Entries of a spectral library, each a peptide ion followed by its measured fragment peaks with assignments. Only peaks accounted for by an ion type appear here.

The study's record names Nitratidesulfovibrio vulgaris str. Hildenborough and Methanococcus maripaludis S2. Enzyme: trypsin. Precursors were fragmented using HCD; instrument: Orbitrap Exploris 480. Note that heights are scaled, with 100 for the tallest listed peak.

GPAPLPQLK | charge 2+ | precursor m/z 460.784
127.087 48 a2+
129.103 18 y1-H2O+
130.087 7 y1-NH3+
141.102 5 PA-CO internal
147.113 10 y1+
155.082 88 b2+
169.098 6 PA internal
183.150 10 PL-CO internal
198.124 10 a3+
208.110 3 b3-H2O+
211.145 7 PL internal
226.119 40 b3+
260.198 7 y2+
339.205 12 LPQ internal
348.228 22 y6++
371.229 2 y3-NH3+
408.260 3 a5+
436.258 6 b5+
485.310 99 y4+
549.341 9 PLPQL internal
598.395 13 y5+
695.448 100 y6+
766.485 37 y7+
Estimated confidence: near certain

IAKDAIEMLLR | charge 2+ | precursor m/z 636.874
102.055 17 Imm-E
157.134 9 a2+
175.119 8 y1+
185.129 8 b2+
315.168 7 AKD internal
428.251 14 b4+
499.288 8 b5+
532.329 12 y4+
536.300 8 y9-NH3++
544.811 67 y9++
580.330 29 y10++
661.372 31 y5+
774.456 28 y6+
845.495 46 y7+
960.521 100 y8+
1088.611 26 y9+
1159.651 12 y10+
Estimated confidence: near certain

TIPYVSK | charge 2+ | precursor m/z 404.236
129.102 23 y1-H2O+
130.086 2 y1-NH3+
136.076 31 Imm-Y
147.113 7 y1+
187.144 100 a2+
215.139 11 b2+
233.128 10 PY-CO internal
234.146 9 y2+
261.124 27 PY internal
297.169 23 y5++
333.214 15 y3+
360.192 13 PYV internal
447.224 6 PYVS internal
496.278 11 y4+
593.331 66 y5+
Estimated confidence: near certain